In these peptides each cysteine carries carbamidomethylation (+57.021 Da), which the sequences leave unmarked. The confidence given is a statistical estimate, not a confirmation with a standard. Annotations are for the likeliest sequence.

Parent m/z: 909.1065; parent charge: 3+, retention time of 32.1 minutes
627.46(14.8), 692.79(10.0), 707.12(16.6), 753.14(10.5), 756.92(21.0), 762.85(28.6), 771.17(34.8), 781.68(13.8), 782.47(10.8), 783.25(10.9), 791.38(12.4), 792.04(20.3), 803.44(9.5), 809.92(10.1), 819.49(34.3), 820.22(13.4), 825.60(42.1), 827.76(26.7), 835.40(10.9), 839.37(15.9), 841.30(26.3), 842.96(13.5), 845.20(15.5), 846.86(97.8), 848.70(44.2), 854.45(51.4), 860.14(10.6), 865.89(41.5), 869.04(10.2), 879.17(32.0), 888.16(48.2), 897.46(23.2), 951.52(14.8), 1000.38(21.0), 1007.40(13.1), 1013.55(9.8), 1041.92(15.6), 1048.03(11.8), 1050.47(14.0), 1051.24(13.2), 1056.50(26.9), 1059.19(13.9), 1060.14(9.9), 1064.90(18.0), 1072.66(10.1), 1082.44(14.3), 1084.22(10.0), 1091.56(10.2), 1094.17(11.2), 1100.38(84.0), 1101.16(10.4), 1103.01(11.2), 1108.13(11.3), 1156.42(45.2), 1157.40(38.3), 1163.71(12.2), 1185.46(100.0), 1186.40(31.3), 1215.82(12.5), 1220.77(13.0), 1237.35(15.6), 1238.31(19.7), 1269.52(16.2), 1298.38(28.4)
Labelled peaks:
y5+: 627.46
b14++: 707.12
y13++ or b15++: 771.17
b16++: 827.76
y14++: 839.37
y23+++: 846.86
b24+++: 854.45
y15++: 888.16
b10+: 951.52
y9+: 1072.66
y19++: 1100.38
y20++: 1156.42
y22++: 1220.77
b23++: 1237.35
Possible peptides:
1. MGPAGLAESHPHNIQITKESPNYSF: near certain, 99%
Modified residues: none
Elemental formula: C120H181N33O38S
Precursor mass error: +0.4 ppm
Bonds covered: 11 of 24
Source protein: Inosine-5'-monophosphate dehydrogenase (guaB, P65169)
Protein positions: 464-488
Taxon: Staphylococcus aureus
Neutral mass: 2724.298 Da

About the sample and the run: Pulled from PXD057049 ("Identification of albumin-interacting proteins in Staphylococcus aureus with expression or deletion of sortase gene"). In terms of species, the sample is from Staphylococcus aureus. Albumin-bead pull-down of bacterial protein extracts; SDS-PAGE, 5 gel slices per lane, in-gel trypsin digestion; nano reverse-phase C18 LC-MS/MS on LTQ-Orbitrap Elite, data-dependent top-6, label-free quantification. Sample conditions: genotype: srtA deletion; treatment: albumin bait; extract: albumin pull-down. For digestion, trypsin was used. The measurements used LTQ Orbitrap Elite as the mass spectrometer and CID for fragmentation. Expect fragment mass errors of up to 0.5 m/z.